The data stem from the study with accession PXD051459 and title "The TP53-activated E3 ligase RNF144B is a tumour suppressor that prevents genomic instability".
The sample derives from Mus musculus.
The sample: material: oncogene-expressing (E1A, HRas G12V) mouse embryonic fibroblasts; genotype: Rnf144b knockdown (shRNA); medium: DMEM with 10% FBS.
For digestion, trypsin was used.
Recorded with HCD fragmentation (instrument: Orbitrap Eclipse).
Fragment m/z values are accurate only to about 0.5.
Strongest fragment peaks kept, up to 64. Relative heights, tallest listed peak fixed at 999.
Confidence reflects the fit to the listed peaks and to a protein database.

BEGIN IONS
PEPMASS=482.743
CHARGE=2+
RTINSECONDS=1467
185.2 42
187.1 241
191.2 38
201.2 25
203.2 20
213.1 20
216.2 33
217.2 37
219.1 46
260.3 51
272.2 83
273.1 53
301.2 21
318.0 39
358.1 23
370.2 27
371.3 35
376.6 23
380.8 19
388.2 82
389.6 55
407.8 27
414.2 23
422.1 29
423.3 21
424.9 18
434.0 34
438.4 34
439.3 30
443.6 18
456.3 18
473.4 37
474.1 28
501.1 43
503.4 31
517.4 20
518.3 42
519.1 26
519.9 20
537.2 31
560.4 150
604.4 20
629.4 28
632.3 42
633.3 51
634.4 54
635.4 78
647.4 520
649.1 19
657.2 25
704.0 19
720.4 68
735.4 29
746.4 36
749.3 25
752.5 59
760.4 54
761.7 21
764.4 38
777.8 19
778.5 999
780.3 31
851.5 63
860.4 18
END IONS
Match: SVMSGDQLK (99%)
Elemental formula: C39H69N11O15S | Calculated mass: 963.4695 Da | Explained intensity: 55% | Cleavages seen: 6 of 8 | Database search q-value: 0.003 | From protein: GTPase-activating protein and VPS9 domain-containing protein 1 (Gapvd1, Q6PAR5) | Organism: Mus musculus | Neutral mass: 963.471 Da | Order not shown by the fragments: S1-V2, L8-K9
Peak identities:
mz,ion
187.1,b2
260.3,y2
371.3,y3-NH3
388.2,y3
503.4,y4
560.4,y5
629.4,y6-H2O
647.4,y6
760.4,y7-H2O
778.5,y7